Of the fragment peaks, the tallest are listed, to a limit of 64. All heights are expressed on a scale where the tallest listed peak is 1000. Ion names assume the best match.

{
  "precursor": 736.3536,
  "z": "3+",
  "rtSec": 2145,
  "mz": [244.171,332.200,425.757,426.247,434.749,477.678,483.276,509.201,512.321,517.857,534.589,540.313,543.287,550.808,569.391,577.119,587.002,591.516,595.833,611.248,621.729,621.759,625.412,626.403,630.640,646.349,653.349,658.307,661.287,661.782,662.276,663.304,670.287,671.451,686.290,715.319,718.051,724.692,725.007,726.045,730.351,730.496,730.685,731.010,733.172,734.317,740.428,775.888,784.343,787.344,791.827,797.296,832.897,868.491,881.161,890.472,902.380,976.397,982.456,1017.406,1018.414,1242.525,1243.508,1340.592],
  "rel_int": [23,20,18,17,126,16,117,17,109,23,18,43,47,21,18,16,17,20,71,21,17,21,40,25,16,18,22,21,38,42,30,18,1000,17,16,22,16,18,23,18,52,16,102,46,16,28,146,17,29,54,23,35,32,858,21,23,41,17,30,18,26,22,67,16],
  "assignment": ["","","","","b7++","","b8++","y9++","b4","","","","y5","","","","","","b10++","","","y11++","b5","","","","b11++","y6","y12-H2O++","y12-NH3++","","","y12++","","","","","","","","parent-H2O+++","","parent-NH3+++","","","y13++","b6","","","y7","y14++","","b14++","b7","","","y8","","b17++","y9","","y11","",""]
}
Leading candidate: RLLELDQPPQDDEDPDSPK
Confidence in the match: confident
Lower-ranked matches: none
Mods: none | Theoretical neutral mass: 2206.0390 Da | Precursor error: -0.0 ppm | Intensity explained: 78% | Bonds covered: 11 of 18 | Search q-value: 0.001 | Protein: Cathelicidin-1 (CATHL1, P22226) | Protein positions: 56-74 | Species: Bos taurus | Peptide ends: one end was not made by the enzyme

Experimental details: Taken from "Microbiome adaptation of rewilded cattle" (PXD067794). This sample is of Bos taurus origin. Sample conditions: material: feces; setting: rewilded free-ranging herd, forest and coastal foraging; extract: microbial cell protein, in-gel tryptic digest. Digest: trypsin. The instrument used was timsTOF Pro.